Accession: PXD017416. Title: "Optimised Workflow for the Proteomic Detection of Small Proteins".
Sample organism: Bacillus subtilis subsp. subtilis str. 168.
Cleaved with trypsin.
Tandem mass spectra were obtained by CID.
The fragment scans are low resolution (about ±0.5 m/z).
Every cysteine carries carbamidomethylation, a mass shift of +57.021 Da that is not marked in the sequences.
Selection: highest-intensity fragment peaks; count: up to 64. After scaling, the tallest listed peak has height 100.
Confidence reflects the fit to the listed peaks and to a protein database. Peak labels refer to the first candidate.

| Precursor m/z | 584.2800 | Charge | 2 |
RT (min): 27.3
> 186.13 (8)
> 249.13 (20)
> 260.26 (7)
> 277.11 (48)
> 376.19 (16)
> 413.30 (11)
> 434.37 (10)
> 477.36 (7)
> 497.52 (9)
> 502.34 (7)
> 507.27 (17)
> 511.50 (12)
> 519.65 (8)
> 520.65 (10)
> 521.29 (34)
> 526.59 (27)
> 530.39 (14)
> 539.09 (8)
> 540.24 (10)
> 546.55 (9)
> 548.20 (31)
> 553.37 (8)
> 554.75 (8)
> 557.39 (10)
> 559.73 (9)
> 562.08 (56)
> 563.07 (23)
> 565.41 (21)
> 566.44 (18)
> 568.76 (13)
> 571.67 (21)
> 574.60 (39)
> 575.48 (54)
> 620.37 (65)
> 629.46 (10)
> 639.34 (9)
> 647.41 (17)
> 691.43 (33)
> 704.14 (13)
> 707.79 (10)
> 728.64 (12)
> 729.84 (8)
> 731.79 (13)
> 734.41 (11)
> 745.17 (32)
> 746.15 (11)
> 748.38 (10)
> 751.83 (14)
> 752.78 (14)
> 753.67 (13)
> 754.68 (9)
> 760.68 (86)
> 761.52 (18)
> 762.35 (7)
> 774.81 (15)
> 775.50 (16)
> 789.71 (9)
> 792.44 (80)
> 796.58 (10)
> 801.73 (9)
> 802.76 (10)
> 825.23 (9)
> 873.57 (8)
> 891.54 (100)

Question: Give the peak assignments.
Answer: {"y4+": 434.37, "y5+": 521.29, "y6+": 620.37, "y7+": 691.43, "y8+": 792.44, "y9+": 891.54, "b2+": 277.11, "b3+": 376.19, "b4+": 477.36, "b5+": 548.20, "b6+": 647.41, "b7+": 734.41, "y2-H2O+": 186.13, "y9-H2O+": 873.57, "b5-H2O+": 530.39, "b6-H2O+": 629.46, "a2+": 249.13, "precursor-H2O++": 575.48}

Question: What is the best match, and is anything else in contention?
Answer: FEVTAVSDDGK - 99%

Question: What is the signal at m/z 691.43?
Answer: Identity of m/z 691.43: y7+ - the last 7 residues (AVSDDGK), charge 1+.

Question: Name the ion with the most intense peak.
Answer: The ion y9+ accounts for m/z 891.54: the last 9 residues (VTAVSDDGK), charge 1+.

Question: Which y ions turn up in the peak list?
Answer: y4, y5, y6, y7, y8 and y9.

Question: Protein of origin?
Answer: Penicillin-binding protein 1A/1B (ponA, P39793), residues 770 to 780.